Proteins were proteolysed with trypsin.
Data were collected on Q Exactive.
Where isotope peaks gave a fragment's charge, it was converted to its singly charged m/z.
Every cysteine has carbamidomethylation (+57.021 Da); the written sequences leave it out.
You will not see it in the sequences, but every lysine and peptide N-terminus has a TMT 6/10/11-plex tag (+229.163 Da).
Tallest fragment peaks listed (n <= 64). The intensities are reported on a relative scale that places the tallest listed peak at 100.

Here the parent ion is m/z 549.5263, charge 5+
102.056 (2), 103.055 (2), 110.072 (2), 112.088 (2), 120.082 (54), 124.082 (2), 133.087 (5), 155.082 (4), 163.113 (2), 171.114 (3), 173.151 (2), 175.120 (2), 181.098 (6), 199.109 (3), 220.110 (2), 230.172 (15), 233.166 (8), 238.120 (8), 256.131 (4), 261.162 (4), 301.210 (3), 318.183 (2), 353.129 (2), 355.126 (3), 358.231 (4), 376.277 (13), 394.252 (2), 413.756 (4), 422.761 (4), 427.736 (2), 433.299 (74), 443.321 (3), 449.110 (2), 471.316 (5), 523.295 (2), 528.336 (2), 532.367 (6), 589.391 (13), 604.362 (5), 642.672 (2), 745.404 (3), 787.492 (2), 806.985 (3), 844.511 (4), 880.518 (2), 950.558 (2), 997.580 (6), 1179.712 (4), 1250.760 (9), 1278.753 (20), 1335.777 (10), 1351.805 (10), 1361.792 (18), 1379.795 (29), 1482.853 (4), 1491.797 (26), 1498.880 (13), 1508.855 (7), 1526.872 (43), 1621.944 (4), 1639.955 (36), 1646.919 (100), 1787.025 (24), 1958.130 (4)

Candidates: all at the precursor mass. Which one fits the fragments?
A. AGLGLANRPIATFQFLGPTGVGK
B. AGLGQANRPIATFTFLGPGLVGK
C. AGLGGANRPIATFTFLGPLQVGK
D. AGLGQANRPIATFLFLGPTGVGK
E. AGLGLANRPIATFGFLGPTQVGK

D = AGLGQANRPIATFLFLGPTGVGK. The b and y ions that match come to 16 for A, 12 for B, 8 for C, 20 for D and 8 for E.

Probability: 0.99
Matched peaks: 112.09: imm R-17; 120.08: imm F; 155.08: int GP; 171.11: int GL; 181.10: int PT-18; 199.11: int PT; 230.17: intact tag; 233.17: int FL-28; 238.12: int GPT-18; 256.13: int GPT; 261.16: int FL; 301.21: b1; 318.18: int FLG; 358.23: b2; 376.28: y1; 394.25: y6(2+); 413.76: y7-18(2+); 422.76: y7(2+); 433.30: y2; 443.32: a3; 471.32: b3; 528.34: b4; 532.37: y3; 589.39: y4; 604.36: b10(2+); 787.49: y6; 844.51: y7; 950.56: b16(2+); 997.58: b8; 1250.76: a11; 1278.75: b11; 1351.81: a12; 1361.79: b12-18; 1379.80: b12; 1498.88: a13; 1508.86: b13-18; 1526.87: b13; 1621.94: b14-18; 1639.96: b14; 1787.03: b15